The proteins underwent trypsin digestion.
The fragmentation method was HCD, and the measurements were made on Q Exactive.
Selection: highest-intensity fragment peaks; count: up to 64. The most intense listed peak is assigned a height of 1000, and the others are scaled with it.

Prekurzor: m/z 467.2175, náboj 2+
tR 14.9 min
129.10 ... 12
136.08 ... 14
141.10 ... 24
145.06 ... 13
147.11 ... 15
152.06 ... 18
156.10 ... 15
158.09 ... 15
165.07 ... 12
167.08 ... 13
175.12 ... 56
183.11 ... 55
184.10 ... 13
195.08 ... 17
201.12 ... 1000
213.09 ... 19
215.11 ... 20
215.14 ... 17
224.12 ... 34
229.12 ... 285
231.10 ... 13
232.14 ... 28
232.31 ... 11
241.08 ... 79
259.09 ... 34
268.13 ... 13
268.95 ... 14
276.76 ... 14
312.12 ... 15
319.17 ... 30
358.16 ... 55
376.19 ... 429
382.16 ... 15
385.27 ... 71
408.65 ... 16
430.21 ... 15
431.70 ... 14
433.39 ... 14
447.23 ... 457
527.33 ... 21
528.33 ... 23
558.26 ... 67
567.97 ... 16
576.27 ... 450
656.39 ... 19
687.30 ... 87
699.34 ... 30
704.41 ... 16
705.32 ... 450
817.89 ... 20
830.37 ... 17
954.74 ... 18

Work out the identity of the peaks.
[(175.12, "y1"), (232.14, "y2"), (319.17, "y3"), (376.19, "y4"), (447.23, "y5"), (224.12, "y5++"), (576.27, "y6"), (705.32, "y7"), (229.12, "b2"), (358.16, "b3"), (158.09, "y1-NH3"), (215.11, "y2-NH3"), (430.21, "y5-NH3"), (558.26, "y6-H2O"), (687.30, "y7-H2O"), (201.12, "a2"), (145.06, "GS internal"), (231.10, "EE-CO internal"), (241.08, "EE-H2O internal"), (259.09, "EE internal")]

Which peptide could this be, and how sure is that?
DLEEAGSGR
ID confidence: 99%

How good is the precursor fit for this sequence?
Calc. m/z 467.2172, error +0.5 ppm.

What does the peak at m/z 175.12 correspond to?
Ion: y1. m/z: 175.12. Corresponds to the last residue (R), charge 1+.